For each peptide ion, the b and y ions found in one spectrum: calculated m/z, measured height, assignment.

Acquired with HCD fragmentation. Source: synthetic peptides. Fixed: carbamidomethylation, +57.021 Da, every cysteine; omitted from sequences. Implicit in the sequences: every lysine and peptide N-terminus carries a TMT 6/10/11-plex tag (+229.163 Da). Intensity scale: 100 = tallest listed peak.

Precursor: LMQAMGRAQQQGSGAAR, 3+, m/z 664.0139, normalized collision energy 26
175.119 100 y1
343.254 38 b1
474.295 25 b2
509.280 25 b7²⁺
518.268 38 y6
602.353 38 b3
608.828 12 b9²⁺
646.327 25 y7
672.858 25 b10²⁺
673.390 50 b4
694.844 12 y14²⁺
736.887 12 b11²⁺
758.874 25 y15²⁺
765.398 12 b12²⁺
774.385 25 y8
804.431 25 b5
808.914 12 b13²⁺
824.394 62 y16²⁺
837.424 50 b14²⁺
861.452 12 b6
872.943 50 b15²⁺
902.444 25 y9
908.461 50 b16²⁺
973.481 25 y10

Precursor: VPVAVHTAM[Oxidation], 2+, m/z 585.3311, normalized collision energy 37
166.053 15 y1
237.090 5 y2
329.239 44 b1
338.138 3 y3
416.766 24 b6²⁺
426.291 2 b2
467.290 16 b7²⁺
475.197 7 y4
502.808 5 b8²⁺
525.360 13 b3
574.265 1 y5
596.397 79 b4
695.465 100 b5
832.524 5 b6
841.424 4 y8

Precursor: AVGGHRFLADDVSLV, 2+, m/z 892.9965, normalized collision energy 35
231.170 4 y2
301.207 14 b1
400.276 6 b2
457.297 2 b3
477.777 2 b7²⁺
514.319 3 b4
534.319 5 b8²⁺
569.838 4 b9²⁺
627.351 43 b10²⁺
651.378 2 b5
684.865 100 b11²⁺
734.399 13 b12²⁺
777.915 34 b13²⁺
807.479 2 b6
834.457 8 b14²⁺
1134.615 1 y10
1253.695 2 b10
1368.722 7 b11
1385.717 6 y13
1484.786 4 y14

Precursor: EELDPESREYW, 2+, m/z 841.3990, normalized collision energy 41
205.097 8 y1
359.213 25 b1
368.160 5 y2
488.255 39 b2
601.339 17 b3
653.304 3 y4
716.366 100 b4
740.336 27 y5
813.419 2 b5
942.462 7 b6
966.432 74 y7
1323.585 3 y10

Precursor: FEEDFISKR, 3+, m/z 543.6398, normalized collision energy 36
175.119 12 y1
266.692 1 y2²⁺
310.208 3 y3²⁺
366.750 3 y4²⁺
377.239 5 b1
440.284 100 y5²⁺
497.798 11 y6²⁺
506.281 8 b2
562.319 7 y7²⁺
619.409 3 y3
626.840 7 y8²⁺
635.324 8 b3
727.900 14 b8²⁺
732.493 2 y4
750.351 60 b4
879.561 1 y5
897.419 15 b5
1010.503 2 b6
1097.535 1 b7

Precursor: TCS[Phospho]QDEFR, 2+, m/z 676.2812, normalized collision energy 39
175.119 56 y1
322.187 100 y2
331.218 25 b1
451.230 63 y3
491.249 12 b2
511.176 3 y7²⁺
566.257 6 y4
694.315 10 y5
901.332 4 b5
1030.375 2 b6

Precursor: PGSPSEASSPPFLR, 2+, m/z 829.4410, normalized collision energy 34
175.119 100 y1
288.203 11 y2
384.244 32 b2
471.276 77 b3
532.324 8 y4
629.377 50 y5
716.409 11 y6
784.404 30 b6
803.441 18 y7
855.441 20 b7
874.478 34 y8
942.473 27 b8
1029.505 54 b9
1187.605 58 y11
1274.638 10 y12
1331.659 14 y13
1370.679 10 b12
1483.763 11 b13

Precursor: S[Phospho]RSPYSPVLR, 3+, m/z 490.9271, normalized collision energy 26
175.119 95 y1
242.666 20 y4²⁺
277.138 38 b2²⁺
286.182 12 y5²⁺
288.203 6 y2
320.654 51 b3²⁺
387.271 5 y3
397.169 6 b1
416.240 15 y7²⁺
450.713 24 b5²⁺
459.756 7 y8²⁺
484.324 100 y4
494.229 25 b6²⁺
537.806 19 y9²⁺
571.356 64 y5
592.289 39 b8²⁺
648.831 15 b9²⁺
734.420 17 y6
831.472 74 y7
918.504 16 y8

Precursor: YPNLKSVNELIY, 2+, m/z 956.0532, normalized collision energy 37
182.081 1 y1
295.165 2 y2
393.234 49 b1
490.286 1 b2
581.355 16 b6²⁺
604.329 6 b3
630.889 11 b7²⁺
687.911 34 b8²⁺
717.413 5 b4
752.432 100 b9²⁺
808.974 36 b10²⁺
865.516 9 b11²⁺
1074.671 2 b5
1161.703 2 b6
1194.693 2 y8
1307.777 1 y9
1374.815 1 b8
1503.857 1 b9
1518.873 7 y11

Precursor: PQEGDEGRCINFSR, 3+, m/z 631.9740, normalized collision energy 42
175.119 100 y1
262.151 23 y2
327.223 2 b1
409.219 21 y3
455.282 38 b2
476.743 2 y7²⁺
505.253 53 y8²⁺
523.262 46 y4
549.773 13 b8²⁺
569.775 74 y9²⁺
584.324 21 b3
627.288 3 y10²⁺
629.788 12 b9²⁺
636.346 28 y5
641.346 13 b4
655.799 14 y11²⁺
686.330 6 b10²⁺
743.351 24 b11²⁺
756.373 67 b5
784.350 2 y13²⁺
796.377 31 y6
816.885 3 b12²⁺
885.415 11 b6
942.437 5 b7